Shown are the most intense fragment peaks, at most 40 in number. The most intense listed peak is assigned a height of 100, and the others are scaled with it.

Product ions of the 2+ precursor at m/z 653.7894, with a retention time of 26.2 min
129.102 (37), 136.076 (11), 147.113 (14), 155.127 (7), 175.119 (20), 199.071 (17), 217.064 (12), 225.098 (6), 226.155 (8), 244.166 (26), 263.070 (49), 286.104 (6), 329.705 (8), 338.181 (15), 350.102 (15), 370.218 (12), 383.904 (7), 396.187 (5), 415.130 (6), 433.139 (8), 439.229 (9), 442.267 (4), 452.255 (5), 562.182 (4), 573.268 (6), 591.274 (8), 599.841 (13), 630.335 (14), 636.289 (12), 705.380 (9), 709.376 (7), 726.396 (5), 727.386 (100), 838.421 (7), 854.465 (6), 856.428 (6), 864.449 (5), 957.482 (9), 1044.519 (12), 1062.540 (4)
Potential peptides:
1. M[+15.9949]DSTEPPYSQK[+8.0142] (0.99)
Monoisotopic mass: 1305.5638 Da
Mass error: +0.3 ppm
Bond coverage: 7 of 10
Observed mass: 1305.564 Da
Stretches of unproven order: M1-D2, P7-Y8, S9-Q10
Peaks accounted for: 727.386 = y6+, 263.070 = b2+, 199.071 = b2-CH4SO+, 350.102 = b3+, 630.335 = y5+, 370.218 = y3+, 1044.519 = y9+, 136.076 = imm. Y, 957.482 = y8+, 433.139 = b4-H2O+, 155.127 = y1+, 838.421 = y7-H2O+, 709.376 = y6-H2O+, 856.428 = y7+, 286.104 = b3-CH4SO+, 573.268 = PPYSQ internal, 562.182 = b5-H2O+

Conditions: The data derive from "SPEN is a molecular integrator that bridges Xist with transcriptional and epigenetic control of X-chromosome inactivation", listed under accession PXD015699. The sample originates from Mus musculus. Recorded for this sample: material: nuclear extract; extract: GFP-trap immunoprecipitate. Digested with trypsin. Instrument: Q Exactive HF-X; fragmentation: HCD.